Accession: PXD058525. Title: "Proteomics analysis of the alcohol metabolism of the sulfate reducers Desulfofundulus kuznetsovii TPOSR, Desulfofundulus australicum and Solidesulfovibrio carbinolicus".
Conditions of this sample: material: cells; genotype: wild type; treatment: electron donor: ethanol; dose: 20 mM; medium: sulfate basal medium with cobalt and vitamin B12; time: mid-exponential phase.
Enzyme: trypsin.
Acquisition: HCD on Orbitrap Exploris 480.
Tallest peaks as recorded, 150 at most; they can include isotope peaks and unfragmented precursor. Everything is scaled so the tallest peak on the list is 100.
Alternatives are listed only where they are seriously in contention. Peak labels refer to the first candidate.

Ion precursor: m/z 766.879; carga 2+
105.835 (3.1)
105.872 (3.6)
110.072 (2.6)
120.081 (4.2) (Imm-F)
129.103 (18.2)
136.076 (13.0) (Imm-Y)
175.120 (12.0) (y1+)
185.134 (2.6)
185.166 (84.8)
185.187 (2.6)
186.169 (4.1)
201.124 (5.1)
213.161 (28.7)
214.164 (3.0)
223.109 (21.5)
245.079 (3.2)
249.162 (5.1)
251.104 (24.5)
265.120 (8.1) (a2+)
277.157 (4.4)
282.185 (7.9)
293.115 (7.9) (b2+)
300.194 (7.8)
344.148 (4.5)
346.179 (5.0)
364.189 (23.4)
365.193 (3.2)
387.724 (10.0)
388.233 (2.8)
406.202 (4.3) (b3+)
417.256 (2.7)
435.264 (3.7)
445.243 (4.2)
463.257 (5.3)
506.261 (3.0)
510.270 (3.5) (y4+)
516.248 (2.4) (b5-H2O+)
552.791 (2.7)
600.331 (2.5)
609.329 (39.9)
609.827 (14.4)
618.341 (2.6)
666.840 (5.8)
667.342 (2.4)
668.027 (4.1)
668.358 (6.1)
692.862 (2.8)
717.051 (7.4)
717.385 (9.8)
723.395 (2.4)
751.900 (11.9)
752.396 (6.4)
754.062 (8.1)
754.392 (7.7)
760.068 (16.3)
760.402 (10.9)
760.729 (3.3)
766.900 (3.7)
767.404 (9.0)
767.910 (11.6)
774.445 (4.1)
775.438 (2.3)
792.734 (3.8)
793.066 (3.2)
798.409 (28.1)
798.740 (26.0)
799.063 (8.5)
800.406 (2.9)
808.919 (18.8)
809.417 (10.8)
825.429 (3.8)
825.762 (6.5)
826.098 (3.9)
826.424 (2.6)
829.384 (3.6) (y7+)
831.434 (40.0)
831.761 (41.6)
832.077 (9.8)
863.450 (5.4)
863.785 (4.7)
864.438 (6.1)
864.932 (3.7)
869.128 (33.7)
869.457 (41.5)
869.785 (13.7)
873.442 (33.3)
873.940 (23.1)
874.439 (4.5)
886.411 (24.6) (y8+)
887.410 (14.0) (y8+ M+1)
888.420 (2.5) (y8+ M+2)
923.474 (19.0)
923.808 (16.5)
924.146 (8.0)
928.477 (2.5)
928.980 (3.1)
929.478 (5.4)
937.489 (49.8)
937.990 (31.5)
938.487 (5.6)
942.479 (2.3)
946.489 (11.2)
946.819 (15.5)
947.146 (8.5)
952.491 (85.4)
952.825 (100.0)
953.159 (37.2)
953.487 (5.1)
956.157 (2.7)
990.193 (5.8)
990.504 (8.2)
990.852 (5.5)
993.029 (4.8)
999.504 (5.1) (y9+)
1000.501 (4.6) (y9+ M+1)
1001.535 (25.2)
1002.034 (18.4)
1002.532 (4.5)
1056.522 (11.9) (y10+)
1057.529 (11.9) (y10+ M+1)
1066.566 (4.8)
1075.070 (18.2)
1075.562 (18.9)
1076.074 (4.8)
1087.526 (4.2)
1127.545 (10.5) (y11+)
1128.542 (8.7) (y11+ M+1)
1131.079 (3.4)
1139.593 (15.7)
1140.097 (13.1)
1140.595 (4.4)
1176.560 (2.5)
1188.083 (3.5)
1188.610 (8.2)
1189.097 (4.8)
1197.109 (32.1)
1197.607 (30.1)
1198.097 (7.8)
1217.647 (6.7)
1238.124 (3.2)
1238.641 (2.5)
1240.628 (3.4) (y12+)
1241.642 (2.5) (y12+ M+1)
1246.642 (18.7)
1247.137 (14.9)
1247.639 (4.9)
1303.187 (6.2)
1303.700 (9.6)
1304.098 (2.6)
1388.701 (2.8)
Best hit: EYLAGIGGFDATYR (90%)
Modifications: none | Explained intensity: 9% | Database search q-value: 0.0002 | Source protein: Glycosyl transferase (C3Y92_14520, A0A4P6HMF7) | Residues: 468-481 | Measured neutral mass: 1531.743 Da | Residues the ladder does not order: E1-Y2, G8-D10, A11-Y13